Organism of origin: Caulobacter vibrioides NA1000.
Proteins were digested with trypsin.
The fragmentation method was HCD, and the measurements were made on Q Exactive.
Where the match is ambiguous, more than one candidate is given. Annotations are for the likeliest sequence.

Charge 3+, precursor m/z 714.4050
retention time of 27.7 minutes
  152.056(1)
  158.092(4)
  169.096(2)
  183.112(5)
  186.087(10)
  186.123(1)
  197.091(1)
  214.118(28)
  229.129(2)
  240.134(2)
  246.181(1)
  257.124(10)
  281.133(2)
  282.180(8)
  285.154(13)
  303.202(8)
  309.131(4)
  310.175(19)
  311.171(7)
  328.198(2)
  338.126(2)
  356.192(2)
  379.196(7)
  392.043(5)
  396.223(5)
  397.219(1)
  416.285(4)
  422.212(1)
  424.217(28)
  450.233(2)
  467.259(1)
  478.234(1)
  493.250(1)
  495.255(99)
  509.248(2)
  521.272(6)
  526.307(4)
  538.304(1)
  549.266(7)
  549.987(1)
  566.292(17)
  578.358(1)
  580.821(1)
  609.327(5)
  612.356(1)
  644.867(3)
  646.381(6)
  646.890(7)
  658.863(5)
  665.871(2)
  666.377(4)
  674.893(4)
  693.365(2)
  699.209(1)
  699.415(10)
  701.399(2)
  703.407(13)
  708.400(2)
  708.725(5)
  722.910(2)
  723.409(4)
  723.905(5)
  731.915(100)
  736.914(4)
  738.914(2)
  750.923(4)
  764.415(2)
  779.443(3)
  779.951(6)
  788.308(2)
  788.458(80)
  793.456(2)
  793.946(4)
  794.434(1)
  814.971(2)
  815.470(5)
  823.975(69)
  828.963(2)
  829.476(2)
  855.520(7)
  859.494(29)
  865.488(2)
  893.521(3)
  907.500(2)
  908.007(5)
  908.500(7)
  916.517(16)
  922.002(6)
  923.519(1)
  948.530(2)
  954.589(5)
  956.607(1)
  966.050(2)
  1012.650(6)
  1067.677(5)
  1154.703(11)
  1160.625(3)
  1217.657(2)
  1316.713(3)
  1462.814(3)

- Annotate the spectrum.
  m/z 246.181: y2
m/z 303.202: y3
m/z 416.285: y4
m/z 699.415: y6
m/z 855.520: y7
m/z 954.589: y8
m/z 1067.677: y9
m/z 1154.703: y10
m/z 646.381: y11(2+)
m/z 674.893: y12(2+)
m/z 703.407: y13(2+)
m/z 1462.814: y14
m/z 731.915: y14(2+)
m/z 788.458: y15(2+)
m/z 823.975: y16(2+)
m/z 859.494: y17(2+)
m/z 916.517: y18(2+)
m/z 966.050: y19(2+)
m/z 310.175: b3
m/z 424.217: b4
m/z 495.255: b5
m/z 566.292: b6
m/z 666.377: y12-NH3(2+)
m/z 722.910: y14-H2O(2+)
m/z 723.409: y14-NH3(2+)
m/z 779.443: y15-H2O(2+)
m/z 779.951: y15-NH3(2+)
m/z 814.971: y16-H2O(2+)
m/z 815.470: y16-NH3(2+)
m/z 907.500: y18-H2O(2+)
m/z 908.007: y18-NH3(2+)
m/z 478.234: b5-NH3
m/z 549.266: b6-NH3
m/z 183.112: a2
m/z 282.180: a3
m/z 396.223: a4
m/z 467.259: a5
m/z 708.400: precursor-H2O(3+)
m/z 708.725: precursor-NH3(3+)
m/z 158.092: int NA-CO
m/z 186.087: int NA
m/z 186.123: int VN-CO
m/z 214.118: int VN
m/z 257.124: int NAA
m/z 285.154: int VNA
m/z 309.131: int GGGH
m/z 356.192: int VNAA
m/z 397.219: int PWL
m/z 723.905: y14-NH3(2+) 13C

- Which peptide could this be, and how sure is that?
  [Gln->pyro-Glu]-QVVNAALGGGHSIVRPWLGVK - 99%

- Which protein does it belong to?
  DegP/HtrA-family serine protease (CCNA_01341, A0A0H3C696), residues 260 to 280.